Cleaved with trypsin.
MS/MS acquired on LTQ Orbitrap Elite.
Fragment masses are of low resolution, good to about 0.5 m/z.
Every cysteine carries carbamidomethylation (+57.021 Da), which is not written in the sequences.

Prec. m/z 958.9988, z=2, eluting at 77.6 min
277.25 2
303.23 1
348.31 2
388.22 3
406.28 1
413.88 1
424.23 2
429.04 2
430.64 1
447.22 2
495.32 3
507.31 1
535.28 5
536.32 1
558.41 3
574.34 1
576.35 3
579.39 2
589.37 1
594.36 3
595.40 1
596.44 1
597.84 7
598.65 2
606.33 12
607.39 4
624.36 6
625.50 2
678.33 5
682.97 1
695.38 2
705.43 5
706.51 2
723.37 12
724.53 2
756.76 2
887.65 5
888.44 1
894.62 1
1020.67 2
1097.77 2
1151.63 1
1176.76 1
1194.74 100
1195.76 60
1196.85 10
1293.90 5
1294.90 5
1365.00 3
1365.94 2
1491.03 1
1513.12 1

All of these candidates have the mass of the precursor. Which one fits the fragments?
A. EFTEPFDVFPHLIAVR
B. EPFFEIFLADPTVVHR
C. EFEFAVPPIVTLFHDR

(C)

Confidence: firm
Marked peaks: y7 = 887.65, y10 = 1194.74, y10 2+ = 597.84, y11 = 1293.90, y12 = 1365.00, y13 2+ = 756.76, b5 = 624.36, b6 = 723.37, b3-H2O = 388.22, b4-H2O = 535.28, b5-H2O = 606.33, b6-H2O = 705.43, a6 = 695.38, b4-H2O M+1 = 536.32, b5-H2O M+1 = 607.39, b5 M+1 = 625.50, b6-H2O M+1 = 706.51, b6 M+1 = 724.53, y10 M+1 = 1195.76, y12 M+1 = 1365.94